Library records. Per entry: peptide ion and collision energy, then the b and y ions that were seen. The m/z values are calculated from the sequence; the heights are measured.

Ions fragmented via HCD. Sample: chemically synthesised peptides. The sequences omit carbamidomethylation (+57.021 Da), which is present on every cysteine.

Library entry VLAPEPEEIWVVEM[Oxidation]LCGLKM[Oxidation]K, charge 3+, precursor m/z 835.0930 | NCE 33
```
[147.113,3] (y_1)
[213.160,100] (b_2)
[268.167,1] (y_4++)
[284.197,18] (b_3)
[294.148,12] (y_2)
[422.243,11] (y_3)
[506.753,1] (y_8++)
[535.327,2] (y_4)
[571.274,2] (y_9++)
[592.349,8] (y_5)
[620.809,3] (y_10++)
[670.343,2] (y_11++)
[752.379,9] (y_6)
[763.382,9] (y_12++)
[819.924,4] (y_13++)
[865.463,5] (y_7)
[948.967,2] (y_15++)
[997.493,42] (y_16++)
[1012.499,6] (y_8)
[1062.015,3] (y_17++)
[1110.541,9] (y_18++)
[1141.541,11] (y_9)
[1146.060,5] (y_19++)
[1240.610,11] (y_10)
[1339.678,8] (y_11)
[1525.758,7] (y_12)
[1638.842,2] (y_13)
```

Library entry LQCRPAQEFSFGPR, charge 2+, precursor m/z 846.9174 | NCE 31
```
[175.119,11] (y_1)
[242.150,26] (b_2)
[272.172,6] (y_2)
[329.193,12] (y_3)
[402.181,9] (b_3)
[476.262,7] (y_4)
[492.240,3] (b_8++)
[558.282,47] (b_4)
[563.294,9] (y_5)
[568.280,8] (y_10++)
[609.290,4] (b_10++)
[646.331,9] (y_11++)
[710.362,37] (y_6)
[726.346,20] (y_12++)
[790.375,6] (y_13++)
[839.405,15] (y_7)
[854.430,10] (b_7)
[967.463,10] (y_8)
[983.473,27] (b_8)
[1038.500,6] (y_9)
[1130.541,11] (b_9)
[1135.553,100] (y_10)
[1217.573,13] (b_10)
[1364.642,18] (b_11)
[1421.663,19] (b_12)
[1518.716,3] (b_13)
```

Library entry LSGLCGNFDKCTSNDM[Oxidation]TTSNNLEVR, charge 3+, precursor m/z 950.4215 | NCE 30
```
[175.119,35] (y_1)
[201.123,18] (b_2)
[258.145,55] (b_3)
[274.187,39] (y_2)
[371.229,14] (b_4)
[403.230,40] (y_3)
[516.314,21] (y_4)
[531.260,6] (b_5)
[630.357,24] (y_5)
[744.400,42] (y_6)
[831.432,79] (y_7)
[835.351,8] (b_15++)
[932.480,100] (y_8)
[943.423,13] (y_16++)
[964.419,11] (b_9)
[1000.936,12] (y_17++)
[1033.527,72] (y_9)
[1074.470,8] (y_18++)
[1160.002,16] (y_20++)
[1180.563,17] (y_10)
[1240.018,29] (y_21++)
[1295.590,11] (y_11)
[1296.560,9] (y_22++)
[1368.587,11] (y_24++)
[1496.665,10] (y_13)
```

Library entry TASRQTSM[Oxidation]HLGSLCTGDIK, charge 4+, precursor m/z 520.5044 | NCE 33
```
[147.113,49] (y_1)
[173.092,24] (b_2)
[260.197,98] (y_2)
[375.224,4] (y_3)
[416.225,3] (b_4)
[432.245,39] (y_4)
[508.733,44] (b_9++)
[532.276,4] (y_10++)
[533.293,100] (y_5)
[565.275,28] (b_10++)
[593.785,40] (b_11++)
[636.309,13] (y_17+++)
[637.301,67] (b_12++)
[693.324,48] (y_6)
[693.843,13] (b_13++)
[824.383,4] (b_15++)
[879.399,20] (b_8)
[950.461,27] (y_9)
```

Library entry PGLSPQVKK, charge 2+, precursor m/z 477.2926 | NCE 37
```
[147.113,38] (y_1)
[155.081,100] (b_2)
[268.166,22] (b_3)
[275.208,31] (y_2)
[300.197,3] (y_5++)
[343.713,3] (y_6++)
[355.198,23] (b_4)
[374.276,20] (y_3)
[452.250,5] (b_5)
[502.335,5] (y_4)
[580.309,16] (b_6)
[599.388,73] (y_5)
[679.377,5] (b_7)
[686.420,40] (y_6)
[799.504,18] (y_7)
[807.472,3] (b_8)
[856.525,84] (y_8)
```

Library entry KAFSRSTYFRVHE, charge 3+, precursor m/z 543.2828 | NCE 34
```
[148.060,11] (y_1)
[200.139,3] (b_2)
[285.119,7] (y_2)
[295.674,1] (b_5++)
[384.188,1] (y_3)
[425.714,1] (y_6++)
[434.240,1] (b_4)
[476.238,1] (y_7++)
[540.289,1] (y_4)
[544.780,1] (b_9++)
[597.804,1] (y_9++)
[622.830,1] (b_10++)
[641.320,11] (y_10++)
[687.357,3] (y_5)
[714.855,42] (y_11++)
[740.894,3] (b_12++)
[750.373,100] (y_12++)
[850.421,2] (y_6)
[951.468,1] (y_7)
[1038.500,2] (y_8)
```

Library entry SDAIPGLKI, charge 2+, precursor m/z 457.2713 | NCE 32
```
[132.102,2] (y_1)
[203.066,53] (b_2)
[260.197,25] (y_2)
[264.181,6] (y_5++)
[274.103,87] (b_3)
[373.281,4] (y_3)
[387.187,2] (b_4)
[430.302,7] (y_4)
[527.355,100] (y_5)
[541.262,1] (b_6)
[640.439,6] (y_6)
[711.476,6] (y_7)
[826.503,2] (y_8)
```

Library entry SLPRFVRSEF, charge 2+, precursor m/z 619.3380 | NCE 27
```
[166.086,26] (y_1)
[201.123,19] (b_2)
[382.161,3] (y_3)
[428.761,39] (b_7++)
[454.277,6] (b_4)
[472.277,8] (b_8++)
[519.280,42] (y_8++)
[536.799,100] (b_9++)
[538.262,5] (y_4)
[637.330,5] (y_5)
[700.414,11] (b_6)
[784.399,15] (y_6)
```

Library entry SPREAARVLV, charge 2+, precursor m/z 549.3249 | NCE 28
```
[118.086,17] (y_1)
[231.170,27] (y_2)
[341.193,11] (b_3)
[384.709,51] (b_7++)
[434.243,24] (b_8++)
[457.283,49] (y_8++)
[470.236,15] (b_4)
[490.785,100] (b_9++)
[505.809,23] (y_9++)
[557.377,13] (y_5)
[628.414,27] (y_6)
[757.457,52] (y_7)
```